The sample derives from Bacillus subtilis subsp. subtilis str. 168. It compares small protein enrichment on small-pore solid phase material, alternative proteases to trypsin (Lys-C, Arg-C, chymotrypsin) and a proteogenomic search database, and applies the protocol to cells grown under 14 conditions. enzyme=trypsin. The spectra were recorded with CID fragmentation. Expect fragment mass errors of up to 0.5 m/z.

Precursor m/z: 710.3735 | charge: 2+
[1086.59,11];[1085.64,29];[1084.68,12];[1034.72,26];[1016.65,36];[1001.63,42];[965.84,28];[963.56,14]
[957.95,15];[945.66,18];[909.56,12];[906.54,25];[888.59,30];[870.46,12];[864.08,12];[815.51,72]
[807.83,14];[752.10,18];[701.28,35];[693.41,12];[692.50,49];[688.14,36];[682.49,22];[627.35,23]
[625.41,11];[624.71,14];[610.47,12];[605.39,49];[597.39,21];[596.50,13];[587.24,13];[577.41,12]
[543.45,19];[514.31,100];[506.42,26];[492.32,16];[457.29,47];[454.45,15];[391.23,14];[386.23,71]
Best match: LSAFWTSLGAPNR
ID confidence: 0.99
Could also be: none
Mass error: +1.3 ppm
Backbone bonds with an ion: 6 of 12
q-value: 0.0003
Protein match: Probable NADH-dependent butanol dehydrogenase 1 (yugJ, O05239)
Position in protein: 332-344
Organism: Bacillus subtilis
Observed mass: 1418.732 Da
Stretches of unproven order: L1-F4, T6-S7, P11-R13
Explained peaks: 386.23 -> y(3), 391.23 -> a(4), 457.29 -> y(4), 514.31 -> y(5), 577.41 -> a(5), 605.39 -> b(5), 610.47 -> y(11)++ or y(6)-NH3, 627.35 -> y(6), 701.28 -> precursor-H2O++, 815.51 -> y(8), 888.59 -> b(8)-H2O, 906.54 -> b(8), 963.56 -> b(9), 1001.63 -> y(9), 1016.65 -> b(10)-H2O, 1034.72 -> b(10)